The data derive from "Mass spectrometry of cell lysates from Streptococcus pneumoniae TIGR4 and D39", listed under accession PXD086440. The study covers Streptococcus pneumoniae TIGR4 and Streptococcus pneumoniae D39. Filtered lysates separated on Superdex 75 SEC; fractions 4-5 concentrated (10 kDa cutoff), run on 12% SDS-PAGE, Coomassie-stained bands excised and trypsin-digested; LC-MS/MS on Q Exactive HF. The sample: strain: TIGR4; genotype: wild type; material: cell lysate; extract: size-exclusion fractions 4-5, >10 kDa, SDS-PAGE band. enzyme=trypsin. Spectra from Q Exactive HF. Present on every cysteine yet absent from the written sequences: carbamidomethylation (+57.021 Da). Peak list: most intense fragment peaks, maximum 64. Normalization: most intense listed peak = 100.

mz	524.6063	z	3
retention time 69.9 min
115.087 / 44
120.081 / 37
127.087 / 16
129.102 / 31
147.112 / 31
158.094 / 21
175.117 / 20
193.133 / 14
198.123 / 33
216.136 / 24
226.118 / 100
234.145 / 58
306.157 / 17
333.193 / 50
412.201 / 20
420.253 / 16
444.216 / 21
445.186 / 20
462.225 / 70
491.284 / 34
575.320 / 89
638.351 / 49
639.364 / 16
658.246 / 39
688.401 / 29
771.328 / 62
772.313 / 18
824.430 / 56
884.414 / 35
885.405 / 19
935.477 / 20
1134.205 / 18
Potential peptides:
- FEDHELIILETGR - 99%
Molecular formula: C70H110N18O23
Monoisotopic mass: 1570.7991 Da
Mass error: -1.3 ppm
Intensity explained: 42%
Cleavages seen: 7 of 12
Residues the ladder does not order: F1-E5, T11-G12
Assignments:
| m/z | ion |
|---|---|
| 175.12 | y1 |
| 333.19 | y3 |
| 462.23 | y4 |
| 575.32 | y5 |
| 688.40 | y6 |
| 658.25 | b5 |
| 771.33 | b6 |
| 884.41 | b7 |
| 158.09 | y1-NH3 |
| 444.22 | y4-H2O |
| 120.08 | F immonium |